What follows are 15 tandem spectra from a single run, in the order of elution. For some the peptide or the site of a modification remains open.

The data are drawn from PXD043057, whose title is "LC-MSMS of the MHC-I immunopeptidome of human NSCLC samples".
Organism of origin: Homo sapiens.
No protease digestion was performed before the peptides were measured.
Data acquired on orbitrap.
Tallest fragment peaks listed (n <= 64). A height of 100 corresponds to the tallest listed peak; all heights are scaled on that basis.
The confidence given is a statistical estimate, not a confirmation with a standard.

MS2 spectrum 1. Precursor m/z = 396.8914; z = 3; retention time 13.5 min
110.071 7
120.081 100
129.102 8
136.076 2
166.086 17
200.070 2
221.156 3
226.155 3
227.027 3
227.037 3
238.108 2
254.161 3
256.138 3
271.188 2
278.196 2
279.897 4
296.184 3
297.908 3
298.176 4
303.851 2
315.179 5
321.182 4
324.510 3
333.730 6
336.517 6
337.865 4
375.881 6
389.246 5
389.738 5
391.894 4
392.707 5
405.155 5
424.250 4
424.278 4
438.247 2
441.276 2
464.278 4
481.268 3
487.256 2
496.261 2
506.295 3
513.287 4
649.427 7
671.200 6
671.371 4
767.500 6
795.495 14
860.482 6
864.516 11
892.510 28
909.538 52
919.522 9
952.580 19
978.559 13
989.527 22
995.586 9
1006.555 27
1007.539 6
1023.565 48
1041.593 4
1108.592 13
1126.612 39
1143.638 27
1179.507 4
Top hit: RRKPKENNF
Est. probability: 99%
Mods: none | Formula: C51H85N19O14 | Protein: RNA helicase aquarius (AQR, O60306)
Ions assigned: Imm-F at 120.081, b7 at 909.538, b7-NH3 at 892.510, b8-NH3 at 1006.555, y1 at 166.086, b6 at 795.495, b5-NH3 at 649.427, a6 at 767.500, b5^2 at 333.730, b6-H2O^2 at 389.246, b6-NH3^2 at 389.738, b3-NH3 at 424.278, KP internal at 226.155, b2-NH3 at 296.184, b3^2 at 221.156

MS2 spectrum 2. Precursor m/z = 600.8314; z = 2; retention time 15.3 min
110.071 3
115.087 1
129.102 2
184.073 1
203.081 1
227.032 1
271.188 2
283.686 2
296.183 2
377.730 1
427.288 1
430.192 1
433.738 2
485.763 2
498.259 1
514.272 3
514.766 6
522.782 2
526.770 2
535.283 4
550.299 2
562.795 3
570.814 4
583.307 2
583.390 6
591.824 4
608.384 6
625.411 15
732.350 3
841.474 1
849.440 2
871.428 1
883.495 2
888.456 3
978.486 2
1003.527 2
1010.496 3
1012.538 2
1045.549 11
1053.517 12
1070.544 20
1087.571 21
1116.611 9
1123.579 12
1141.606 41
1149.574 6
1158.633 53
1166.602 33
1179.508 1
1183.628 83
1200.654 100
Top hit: RRRREEEGL
Est. probability: 65%
Could also be: RRRREEEGI (prob. 20%)
Ions assigned (first sequence): parent at 1200.654, b4 at 625.411, b4-NH3 at 608.384, parent-H2O^2 at 591.824, b8^2 at 535.283, y6 at 732.350, y8-NH3^2 at 514.272, y7 at 888.456, b7 at 1012.538, y8^2 at 522.782, b6-NH3^2 at 433.738, b8-NH3^2 at 526.770, b6 at 883.495, b2-NH3 at 296.183, b7-NH3^2 at 498.259, b5^2 at 377.730, y7-NH3 at 871.428

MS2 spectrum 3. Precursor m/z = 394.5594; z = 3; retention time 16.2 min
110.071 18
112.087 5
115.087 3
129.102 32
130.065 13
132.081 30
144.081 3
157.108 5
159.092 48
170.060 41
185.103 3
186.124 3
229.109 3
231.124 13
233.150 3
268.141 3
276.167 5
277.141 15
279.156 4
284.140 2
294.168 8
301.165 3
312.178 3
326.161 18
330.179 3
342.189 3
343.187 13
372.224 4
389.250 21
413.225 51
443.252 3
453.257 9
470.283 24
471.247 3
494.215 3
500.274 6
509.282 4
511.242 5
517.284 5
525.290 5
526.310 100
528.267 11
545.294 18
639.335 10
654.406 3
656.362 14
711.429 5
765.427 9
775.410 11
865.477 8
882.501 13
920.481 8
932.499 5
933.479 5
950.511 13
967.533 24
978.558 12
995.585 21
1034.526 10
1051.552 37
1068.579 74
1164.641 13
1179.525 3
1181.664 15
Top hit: WRQGKHRTL
Est. probability: 99%
Mods: none | Formula: C52H84N20O12 | Protein: Leukocyte immunoglobulin-like receptor subfamily B member 4 (LILRB4, Q8NHJ6)
Ions assigned: y4 at 526.310, Imm-W at 159.092, RQGK internal at 470.283, y3 at 389.250, y8 at 995.585, Imm-H at 110.071, b2-NH3 at 326.161, parent at 1181.664, b5 at 656.362, b2 at 343.187, y8-NH3 at 978.558, b6-H2O at 775.410, b4 at 528.267, b5-NH3 at 639.335, a4 at 500.274, y6 at 711.429, Imm-R-NH3 at 112.087, b4-NH3 at 511.242, b7-NH3 at 932.499, y4-NH3 at 509.282, y3-NH3 at 372.224, y5 at 654.406, b3 at 471.247, y2 at 233.150, RQG internal at 342.189, a3 at 443.252, y3-H2O^2 at 186.124

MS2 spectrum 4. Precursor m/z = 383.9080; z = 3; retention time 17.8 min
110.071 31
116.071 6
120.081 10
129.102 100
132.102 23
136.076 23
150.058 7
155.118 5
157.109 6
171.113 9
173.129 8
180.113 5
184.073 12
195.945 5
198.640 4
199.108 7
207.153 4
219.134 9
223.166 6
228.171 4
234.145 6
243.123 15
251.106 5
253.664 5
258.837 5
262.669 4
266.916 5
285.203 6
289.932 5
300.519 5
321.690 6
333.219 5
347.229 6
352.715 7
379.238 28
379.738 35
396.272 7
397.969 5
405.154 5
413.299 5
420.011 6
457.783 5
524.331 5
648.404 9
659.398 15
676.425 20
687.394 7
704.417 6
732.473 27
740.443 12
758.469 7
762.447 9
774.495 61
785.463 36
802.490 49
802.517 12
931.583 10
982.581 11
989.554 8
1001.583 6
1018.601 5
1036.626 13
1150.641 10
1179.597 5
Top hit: KRKQYVKSL
Est. probability: 99%
Mods: none | Formula: C52H92N16O13 | Protein: EEF1A lysine methyltransferase 2 (EEF1AKMT2, Q5JPI9)
Ions assigned: Imm-Y at 136.076, y1 at 132.102, a5 at 676.425, b7 at 931.583, y2 at 219.134, b5^2 at 352.715, b3-NH3 at 396.272, b5-NH3 at 687.394, b2 at 285.203, y3 at 347.229, b8-NH3 at 1001.583, b5 at 704.417, b7-NH3^2 at 457.783, b4-NH3 at 524.331, b3 at 413.299, b3-NH3^2 at 198.640, b3^2 at 207.153, b4-NH3^2 at 262.669

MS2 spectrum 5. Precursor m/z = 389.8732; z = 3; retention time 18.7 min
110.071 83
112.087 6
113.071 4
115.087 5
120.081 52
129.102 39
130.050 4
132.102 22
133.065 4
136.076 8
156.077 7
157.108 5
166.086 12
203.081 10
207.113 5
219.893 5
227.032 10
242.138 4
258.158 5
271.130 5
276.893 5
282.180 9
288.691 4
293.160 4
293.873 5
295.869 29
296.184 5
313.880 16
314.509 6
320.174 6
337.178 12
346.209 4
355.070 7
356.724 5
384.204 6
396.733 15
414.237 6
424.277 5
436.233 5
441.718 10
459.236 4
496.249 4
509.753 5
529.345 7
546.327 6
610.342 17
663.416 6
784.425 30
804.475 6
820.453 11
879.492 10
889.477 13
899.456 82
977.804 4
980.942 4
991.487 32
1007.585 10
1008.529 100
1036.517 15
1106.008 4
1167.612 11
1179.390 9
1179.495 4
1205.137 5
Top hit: RRKPMDDHL
Est. probability: 95%
Mods: none | Formula: C48H82N18O14S | Protein: Centrosomal protein 20 (CEP20, Q96NB1)
Ions assigned: Imm-H at 110.071, b7 at 899.456, b6 at 784.425, y1 at 132.102, b8 at 1036.517, parent at 1167.612, b7-NH3^2 at 441.718, Imm-R-NH3 at 112.087, b3-NH3 at 424.277, b2^2 at 157.108, b2-NH3 at 296.184, b8-H2O^2 at 509.753

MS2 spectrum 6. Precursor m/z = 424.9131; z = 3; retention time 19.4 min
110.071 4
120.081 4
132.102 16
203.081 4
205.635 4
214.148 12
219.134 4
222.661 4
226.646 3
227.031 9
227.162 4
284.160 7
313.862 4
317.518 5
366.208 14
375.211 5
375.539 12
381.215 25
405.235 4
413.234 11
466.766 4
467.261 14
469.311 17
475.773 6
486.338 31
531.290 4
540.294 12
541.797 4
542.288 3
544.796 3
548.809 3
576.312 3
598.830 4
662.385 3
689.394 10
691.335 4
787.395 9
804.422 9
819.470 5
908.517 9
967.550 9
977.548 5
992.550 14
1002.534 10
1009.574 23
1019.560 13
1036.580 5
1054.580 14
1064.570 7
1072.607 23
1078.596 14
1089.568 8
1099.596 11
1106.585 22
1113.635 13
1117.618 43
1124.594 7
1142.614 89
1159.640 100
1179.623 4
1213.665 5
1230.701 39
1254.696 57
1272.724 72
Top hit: RRRDRINSSL
Est. probability: 85%
Mods: none | Formula: C50H93N23O16 | Protein: Hairy/enhancer-of-split related with YRPW motif-like protein (HEYL, Q9NQ87)
Ions assigned: parent at 1272.724, b3 at 469.311, y1 at 132.102, y9-NH3 at 1099.596, y6 at 689.394, y7 at 804.422, y7-NH3 at 787.395, b9-NH3 at 1124.594, b4-NH3^2 at 284.160, b7-NH3^2 at 475.773, b8-H2O at 1036.580, y2 at 219.134, b3-NH3^2 at 226.646

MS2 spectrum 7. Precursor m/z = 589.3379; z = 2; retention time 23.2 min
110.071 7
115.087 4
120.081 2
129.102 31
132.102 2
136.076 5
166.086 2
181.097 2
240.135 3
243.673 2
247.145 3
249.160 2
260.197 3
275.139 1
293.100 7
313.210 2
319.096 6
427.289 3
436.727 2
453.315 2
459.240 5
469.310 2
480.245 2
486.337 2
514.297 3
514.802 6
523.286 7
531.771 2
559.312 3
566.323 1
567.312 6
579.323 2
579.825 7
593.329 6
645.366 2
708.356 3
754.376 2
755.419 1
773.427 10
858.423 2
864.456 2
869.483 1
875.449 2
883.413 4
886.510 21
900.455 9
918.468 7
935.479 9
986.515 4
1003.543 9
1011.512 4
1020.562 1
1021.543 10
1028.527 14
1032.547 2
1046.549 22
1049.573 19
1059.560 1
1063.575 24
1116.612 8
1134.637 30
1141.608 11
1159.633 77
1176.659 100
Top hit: KYIQRQQTI
Est. probability: 90%
Mods: none | Formula: C52H88N16O15 | Protein: Interferon-induced GTP-binding protein Mx2 (MX2, P20592)
Ions assigned: y7 at 886.510, y8 at 1049.573, y6 at 773.427, Imm-Y at 136.076, y5 at 645.366, y8-NH3 at 1032.547, y1 at 132.102, y6-H2O at 755.419, y7-NH3 at 869.483, b2-NH3 at 275.139
Likely co-fragmented peptide: RRRDFGEKL/2 at m/z 588.83, with y2 at 260.197, b2 at 313.210, b3 at 469.310, y5 at 593.329, y6 at 708.356, y7 at 864.456, y8 at 1020.562

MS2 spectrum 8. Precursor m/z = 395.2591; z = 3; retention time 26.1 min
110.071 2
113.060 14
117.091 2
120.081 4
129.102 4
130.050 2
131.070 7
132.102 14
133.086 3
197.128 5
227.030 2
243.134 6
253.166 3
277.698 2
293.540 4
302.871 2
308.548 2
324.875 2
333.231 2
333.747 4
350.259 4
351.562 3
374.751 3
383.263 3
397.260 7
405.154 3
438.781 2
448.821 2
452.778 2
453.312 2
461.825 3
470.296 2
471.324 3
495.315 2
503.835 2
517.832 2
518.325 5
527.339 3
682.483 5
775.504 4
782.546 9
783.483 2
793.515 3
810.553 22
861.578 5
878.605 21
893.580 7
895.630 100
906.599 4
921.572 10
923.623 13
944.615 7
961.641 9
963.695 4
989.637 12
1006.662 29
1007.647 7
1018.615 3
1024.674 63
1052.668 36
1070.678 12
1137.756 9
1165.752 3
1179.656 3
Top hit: LRKRKQLEL
Est. probability: 99%
Mods: none | Formula: C52H98N18O13 | Protein: Rho guanine nucleotide exchange factor 6 (ARHGEF6, Q15052)
Ions assigned: a7 at 895.630, a8 at 1024.674, b8 at 1052.668, y1 at 132.102, b7 at 923.623, y8 at 1070.678, b6-NH3^2 at 397.260, y2-H2O at 243.134, b5 at 682.483, b8-NH3^2 at 518.325, b7-NH3 at 906.599, b2-NH3 at 253.166, b6-NH3 at 793.515, b7-H2O^2 at 453.312, b4^2 at 277.698, b5-NH3^2 at 333.231, b8-H2O^2 at 517.832

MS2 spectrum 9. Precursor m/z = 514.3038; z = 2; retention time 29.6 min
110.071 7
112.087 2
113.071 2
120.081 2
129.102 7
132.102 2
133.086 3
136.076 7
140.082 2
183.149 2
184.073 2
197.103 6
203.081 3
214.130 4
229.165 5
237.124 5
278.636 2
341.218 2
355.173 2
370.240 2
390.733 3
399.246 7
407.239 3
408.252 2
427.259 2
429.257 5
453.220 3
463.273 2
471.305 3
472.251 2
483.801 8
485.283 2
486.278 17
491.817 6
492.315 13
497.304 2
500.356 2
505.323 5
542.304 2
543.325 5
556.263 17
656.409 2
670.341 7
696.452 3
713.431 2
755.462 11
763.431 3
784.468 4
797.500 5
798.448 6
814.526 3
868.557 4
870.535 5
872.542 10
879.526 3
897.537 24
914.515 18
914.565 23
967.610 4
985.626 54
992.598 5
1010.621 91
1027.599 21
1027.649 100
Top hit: SRQIGPRTL
Est. probability: 90%
Mods: none | Formula: C43H78N16O13 | Protein: Leukotriene A-4 hydrolase (LTA4H, P09960)
Ions assigned: parent at 1027.599, y5 at 543.325, y7 at 784.468, b4 at 485.283, y1 at 132.102, Imm-R-NH3 at 112.087, y6 at 656.409, b5 at 542.304, b3-NH3 at 355.173

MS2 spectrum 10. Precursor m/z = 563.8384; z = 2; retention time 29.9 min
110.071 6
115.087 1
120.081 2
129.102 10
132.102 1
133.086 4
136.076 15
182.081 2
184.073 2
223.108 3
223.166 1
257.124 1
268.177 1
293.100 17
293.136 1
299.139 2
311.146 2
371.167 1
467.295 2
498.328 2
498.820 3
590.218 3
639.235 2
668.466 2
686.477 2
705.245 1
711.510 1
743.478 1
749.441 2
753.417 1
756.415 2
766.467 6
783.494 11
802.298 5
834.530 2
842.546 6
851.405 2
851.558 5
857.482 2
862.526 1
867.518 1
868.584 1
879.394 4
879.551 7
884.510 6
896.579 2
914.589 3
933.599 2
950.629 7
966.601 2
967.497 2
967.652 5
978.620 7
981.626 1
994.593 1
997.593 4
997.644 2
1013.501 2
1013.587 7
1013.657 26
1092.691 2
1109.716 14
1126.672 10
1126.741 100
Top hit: IRQAIERQL
Est. probability: 90%
Mods: none | Formula: C48H87N17O14 | Protein: Nischarin (NISCH, Q9Y2I1)
Ions assigned: parent at 1126.672, y8 at 1013.587, y7 at 857.482, y1 at 132.102, b7 at 867.518
Likely co-fragmented peptide: KRVKRDLVL/2 at m/z 563.87, with b5 at 668.466, y6 at 743.478, b6 at 783.494, y7 at 842.546, b7 at 896.579

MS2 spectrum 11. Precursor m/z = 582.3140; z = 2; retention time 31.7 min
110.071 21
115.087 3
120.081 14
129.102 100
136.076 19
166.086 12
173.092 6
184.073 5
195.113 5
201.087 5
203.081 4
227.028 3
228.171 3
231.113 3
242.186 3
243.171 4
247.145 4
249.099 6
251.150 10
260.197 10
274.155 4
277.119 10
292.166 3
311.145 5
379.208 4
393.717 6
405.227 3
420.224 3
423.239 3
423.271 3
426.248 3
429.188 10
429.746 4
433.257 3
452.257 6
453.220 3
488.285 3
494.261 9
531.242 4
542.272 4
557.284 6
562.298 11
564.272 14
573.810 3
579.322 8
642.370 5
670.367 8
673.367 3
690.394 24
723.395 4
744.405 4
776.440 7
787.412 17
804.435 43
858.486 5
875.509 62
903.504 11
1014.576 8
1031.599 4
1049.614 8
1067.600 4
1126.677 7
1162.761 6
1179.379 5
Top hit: KYQHLKAEF
Est. probability: 99%
Mods: none | Formula: C55H82N14O14 | Protein: Early endosome antigen 1 (EEA1, Q15075)
Ions assigned: Imm-H at 110.071, Imm-Y at 136.076, Imm-F at 120.081, y1 at 166.086, y2-H2O at 277.119, y4 at 494.261, b5 at 670.367, b4 at 557.284, a5 at 642.370, y6 at 744.405, b2-H2O at 274.155, b7-H2O^2 at 426.248, b2 at 292.166, b3 at 420.224

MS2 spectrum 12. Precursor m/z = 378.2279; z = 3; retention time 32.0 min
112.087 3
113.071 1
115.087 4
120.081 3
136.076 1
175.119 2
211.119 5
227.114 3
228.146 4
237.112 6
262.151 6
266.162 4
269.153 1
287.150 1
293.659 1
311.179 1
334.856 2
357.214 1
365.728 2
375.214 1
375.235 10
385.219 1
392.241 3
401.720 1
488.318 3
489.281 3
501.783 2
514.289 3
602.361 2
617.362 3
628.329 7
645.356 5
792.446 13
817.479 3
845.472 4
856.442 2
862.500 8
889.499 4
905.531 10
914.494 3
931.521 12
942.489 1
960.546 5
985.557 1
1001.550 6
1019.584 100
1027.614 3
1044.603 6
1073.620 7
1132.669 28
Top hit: ARFRNISRI
Est. probability: 99%
Mods: none | Formula: C49H85N19O12 | Protein: Proteasome subunit beta type-4 (PSMB4, P28070)
Ions assigned: parent at 1132.669, y3 at 375.235, y7 at 905.531, b5-NH3 at 628.329, y8-NH3 at 1044.603, b2-NH3 at 211.119, b5 at 645.356, b4^2 at 266.162, b7 at 845.472, b2 at 228.146, Imm-F at 120.081, y4 at 488.318, b4-NH3 at 514.289, a7 at 817.479, Imm-R-NH3 at 112.087, a5 at 617.362, y5 at 602.361, b3 at 375.214

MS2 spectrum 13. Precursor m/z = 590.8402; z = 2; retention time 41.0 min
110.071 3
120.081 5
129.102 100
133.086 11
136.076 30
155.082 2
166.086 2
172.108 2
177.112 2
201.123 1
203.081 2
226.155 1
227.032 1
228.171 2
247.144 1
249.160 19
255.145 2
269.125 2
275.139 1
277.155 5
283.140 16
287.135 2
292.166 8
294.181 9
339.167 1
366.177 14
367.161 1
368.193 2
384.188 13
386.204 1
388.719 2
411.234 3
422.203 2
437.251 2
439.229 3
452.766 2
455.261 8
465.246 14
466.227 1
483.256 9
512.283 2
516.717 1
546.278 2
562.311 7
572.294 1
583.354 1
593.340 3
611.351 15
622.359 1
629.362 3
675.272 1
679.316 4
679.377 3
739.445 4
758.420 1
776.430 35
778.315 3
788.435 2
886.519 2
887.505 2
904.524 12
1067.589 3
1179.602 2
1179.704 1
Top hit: IYKPGQTVKF
Est. probability: 99%
Mods: none | Formula: C57H89N13O14 | Protein: Alpha-2-macroglobulin (A2M, P01023)
Ions assigned: y7 at 776.430, Imm-Y at 136.076, a2 at 249.160, PGQ internal at 283.140, PGQTVK internal at 611.351, PGQT internal at 384.188, y8 at 904.524, y2 at 294.181, PGQTV internal at 483.256, Imm-F at 120.081, b2 at 277.155, y9 at 1067.589, KPGQ internal at 411.234, y6 at 679.377, y1 at 166.086, GQT internal at 287.135, y8-H2O at 886.519, b7 at 788.435, y8^2 at 452.766, y7^2 at 388.719, b8 at 887.505, GQT-H2O internal at 269.125, y7-H2O at 758.420, b7-NH3^2 at 386.204, y5 at 622.359

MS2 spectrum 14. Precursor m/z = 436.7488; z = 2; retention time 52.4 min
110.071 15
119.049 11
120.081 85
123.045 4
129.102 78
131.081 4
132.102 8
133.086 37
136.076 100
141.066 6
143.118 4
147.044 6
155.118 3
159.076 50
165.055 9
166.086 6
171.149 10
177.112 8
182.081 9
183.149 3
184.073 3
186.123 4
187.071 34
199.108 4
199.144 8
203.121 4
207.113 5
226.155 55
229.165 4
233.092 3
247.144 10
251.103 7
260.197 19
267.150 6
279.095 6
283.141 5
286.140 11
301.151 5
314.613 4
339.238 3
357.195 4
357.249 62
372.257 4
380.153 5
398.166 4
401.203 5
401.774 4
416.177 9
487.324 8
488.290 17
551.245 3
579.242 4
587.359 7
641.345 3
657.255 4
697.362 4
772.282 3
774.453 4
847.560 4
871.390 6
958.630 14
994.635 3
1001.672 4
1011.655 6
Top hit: DAVVMPKI
Est. probability: 99%
Mods: none | Formula: C39H69N9O11S | Protein: Cytoplasmic dynein 2 intermediate chain 1 (DYNC2I1, Q8WVS4)
Ions assigned: y3 at 357.249, a2 at 159.076, b2 at 187.071, y2 at 260.197, y4 at 488.290, b3 at 286.140, y1 at 132.102, y5 at 587.359, MPK internal at 357.195, y3-H2O at 339.238

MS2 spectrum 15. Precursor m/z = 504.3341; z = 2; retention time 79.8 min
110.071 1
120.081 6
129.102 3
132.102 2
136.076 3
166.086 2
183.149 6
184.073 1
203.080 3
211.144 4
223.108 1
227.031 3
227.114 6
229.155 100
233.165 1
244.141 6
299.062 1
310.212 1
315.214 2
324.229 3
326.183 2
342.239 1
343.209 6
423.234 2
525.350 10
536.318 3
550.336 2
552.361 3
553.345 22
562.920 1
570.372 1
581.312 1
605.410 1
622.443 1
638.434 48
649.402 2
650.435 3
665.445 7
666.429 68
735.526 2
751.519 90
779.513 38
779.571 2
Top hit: SRVPLLLPL
Est. probability: 99%
Mods: none | Formula: C48H86N12O11 | Protein: Vasorin (VASN, Q6EMK4)
Ions assigned: y2 at 229.155, a7 at 751.519, b6 at 666.429, a6 at 638.434, b7 at 779.513, b5 at 553.345, a5 at 525.350, b2-NH3 at 227.114, b2 at 244.141, b3 at 343.209, y2-H2O at 211.144, y3-H2O at 324.229, b5-NH3 at 536.318, y1 at 132.102, b3-NH3 at 326.183, a3 at 315.214, b4-NH3 at 423.234, b6-NH3 at 649.402, y3 at 342.239, VPL internal at 310.212